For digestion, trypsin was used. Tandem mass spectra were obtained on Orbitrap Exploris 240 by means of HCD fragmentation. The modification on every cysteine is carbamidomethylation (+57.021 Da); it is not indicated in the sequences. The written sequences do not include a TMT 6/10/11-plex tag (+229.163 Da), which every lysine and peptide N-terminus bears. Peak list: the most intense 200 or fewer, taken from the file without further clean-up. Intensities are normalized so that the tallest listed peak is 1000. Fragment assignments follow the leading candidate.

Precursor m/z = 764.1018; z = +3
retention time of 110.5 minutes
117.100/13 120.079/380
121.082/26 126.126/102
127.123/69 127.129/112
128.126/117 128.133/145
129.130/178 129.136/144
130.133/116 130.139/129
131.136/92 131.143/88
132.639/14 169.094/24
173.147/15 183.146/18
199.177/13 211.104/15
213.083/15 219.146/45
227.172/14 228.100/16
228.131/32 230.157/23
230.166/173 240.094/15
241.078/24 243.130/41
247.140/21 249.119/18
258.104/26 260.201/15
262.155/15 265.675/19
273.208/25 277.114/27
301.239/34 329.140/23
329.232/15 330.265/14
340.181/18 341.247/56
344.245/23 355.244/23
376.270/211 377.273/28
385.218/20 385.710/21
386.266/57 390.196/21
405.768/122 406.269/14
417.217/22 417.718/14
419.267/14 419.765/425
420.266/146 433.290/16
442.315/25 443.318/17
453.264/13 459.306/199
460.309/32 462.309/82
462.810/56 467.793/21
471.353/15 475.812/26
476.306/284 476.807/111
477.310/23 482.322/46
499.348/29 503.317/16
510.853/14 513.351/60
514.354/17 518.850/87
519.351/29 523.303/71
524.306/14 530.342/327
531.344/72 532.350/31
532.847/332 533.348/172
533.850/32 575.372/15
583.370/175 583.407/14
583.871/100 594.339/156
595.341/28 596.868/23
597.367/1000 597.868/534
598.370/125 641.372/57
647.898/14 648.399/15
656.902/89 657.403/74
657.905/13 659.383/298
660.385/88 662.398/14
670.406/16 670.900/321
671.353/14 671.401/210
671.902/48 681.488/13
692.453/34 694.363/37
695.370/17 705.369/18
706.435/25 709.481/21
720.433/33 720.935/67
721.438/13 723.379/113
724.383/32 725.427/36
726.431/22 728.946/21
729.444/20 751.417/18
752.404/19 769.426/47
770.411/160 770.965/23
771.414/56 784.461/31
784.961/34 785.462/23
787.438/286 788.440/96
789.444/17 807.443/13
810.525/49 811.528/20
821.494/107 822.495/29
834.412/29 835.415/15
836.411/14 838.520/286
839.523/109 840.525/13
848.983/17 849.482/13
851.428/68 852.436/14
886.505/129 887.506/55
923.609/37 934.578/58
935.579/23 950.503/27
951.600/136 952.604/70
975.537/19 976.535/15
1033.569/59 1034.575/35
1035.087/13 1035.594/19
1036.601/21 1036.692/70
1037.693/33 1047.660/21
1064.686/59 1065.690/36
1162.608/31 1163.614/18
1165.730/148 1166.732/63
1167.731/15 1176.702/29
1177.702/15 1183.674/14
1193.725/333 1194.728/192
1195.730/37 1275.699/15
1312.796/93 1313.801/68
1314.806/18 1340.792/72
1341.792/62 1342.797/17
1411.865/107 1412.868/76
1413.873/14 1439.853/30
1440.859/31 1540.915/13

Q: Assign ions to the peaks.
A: 376.270 [y(1) +K], 523.303 [y(2) +M(+15.99)], 262.155 [y(2)++], 594.339 [y(3) +A], 723.379 [y(4) +E], 851.428 [y(5) +Q], 950.503 [y(6) +V], 386.266 [b(1) +R], 499.348 [b(2) +L], 709.481 [b(4) +PL], 355.244 [b(4)++], 838.520 [b(5) +E], 419.765 [b(5)++], 951.600 [b(6) +I], 476.306 [b(6)++], 1064.686 [b(7) +L], 532.847 [b(7)++], 1193.725 [b(8) +E], 597.367 [b(8)++], 1340.792 [b(9) +F], 670.900 [b(9)++], 1439.853 [b(10) +V], 720.433 [b(10)++], 784.461 [b(11)++ +Q], 848.983 [b(12)++ +E], 459.306 [y(2)-CH4SO], 230.157 [y(2)-CH4SO++], 530.342 [y(3)-CH4SO], 659.383 [y(4)-CH4SO], 705.369 [y(4)-H2O], 787.438 [y(5)-CH4SO], 834.412 [y(5)-NH3], 417.217 [y(5)-H2O++], 886.505 [y(6)-CH4SO], 1033.569 [y(7)-CH4SO], 1162.608 [y(8)-CH4SO], 1275.699 [y(9)-CH4SO], 482.322 [b(2)-NH3], 692.453 [b(4)-NH3], 821.494 [b(5)-NH3], 934.578 [b(6)-NH3], 467.793 [b(6)-NH3++], 1047.660 [b(7)-NH3], 1176.702 [b(8)-NH3], 471.353 [a(2)], 681.488 [a(4)], 810.525 [a(5)], 923.609 [a(6)], 1036.692 [a(7)], 1165.730 [a(8)], 1312.796 [a(9)], 1411.865 [a(10)], 199.177 [internal-IL-CO], 219.146 [internal-FV-CO], 227.172 [internal-IL], 228.131 [internal-VQ], 240.094 [internal-QE-H2O], 243.130 [internal-LE], 247.140 [internal-FV], 249.119 [internal-EF-CO], 258.104 [internal-QE], 277.114 [internal-EF], 329.140 [internal-QEA], 340.181 [internal-PLE], 390.196 [internal-LEF], 453.264 [internal-LPLE], 120.079 [imm F], 230.166 [intact tag], 126.126 [reporter], 127.123 [reporter], 127.129 [reporter], 128.126 [reporter], 128.133 [reporter], 129.130 [reporter], 129.136 [reporter], 130.133 [reporter], 130.139 [reporter], 131.136 [reporter], 131.143 [reporter], 121.082 [imm F 13C], 377.273 [y(1) 13C], 417.718 [y(5)-H2O++ 13C], 420.266 [b(5)++ 13C], 460.309 [y(2)-CH4SO 13C], 476.807 [b(6)++ 13C], 477.310 [b(6)++ 13C2], 524.306 [y(2) 13C], 531.344 [y(3)-CH4SO 13C], 532.350 [y(3)-CH4SO 13C2], 533.348 [b(7)++ 13C], 533.850 [b(7)++ 13C2], 595.341 [y(3) 13C], 597.868 [b(8)++ 13C], 598.370 [b(8)++ 13C2], 660.385 [y(4)-CH4SO 13C], 671.401 [b(9)++ 13C], 671.902 [b(9)++ 13C2], 724.383 [y(4) 13C], 784.961 [b(11)++ 13C], 785.462 [b(11)++ 13C2], 788.440 [y(5)-CH4SO 13C], 789.444 [y(5)-CH4SO 13C2], 811.528 [a(5) 13C], 822.495 [b(5)-NH3 13C], 835.415 [y(5)-NH3 13C], 836.411 [y(5)-NH3 13C2], 839.523 [b(5) 13C], 840.525 [b(5) 13C2], 849.482 [b(12)++ 13C], 852.436 [y(5) 13C], 887.506 [y(6)-CH4SO 13C], 935.579 [b(6)-NH3 13C], 952.604 [b(6) 13C], 1034.575 [y(7)-CH4SO 13C], 1037.693 [a(7) 13C], 1065.690 [b(7) 13C], 1163.614 [y(8)-CH4SO 13C], 1166.732 [a(8) 13C], 1167.731 [a(8) 13C2], 1177.702 [b(8)-NH3 13C], 1194.728 [b(8) 13C], 1195.730 [b(8) 13C2], 1313.801 [a(9) 13C], 1314.806 [a(9) 13C2], 1341.792 [b(9) 13C], 1342.797 [b(9) 13C2], 1412.868 [a(10) 13C], 1413.873 [a(10) 13C2], 1440.859 [b(10) 13C]

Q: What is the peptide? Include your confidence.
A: RLPLEILEFVQEAM(+15.99)K, high

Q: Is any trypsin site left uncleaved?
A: 1 in total, after R1.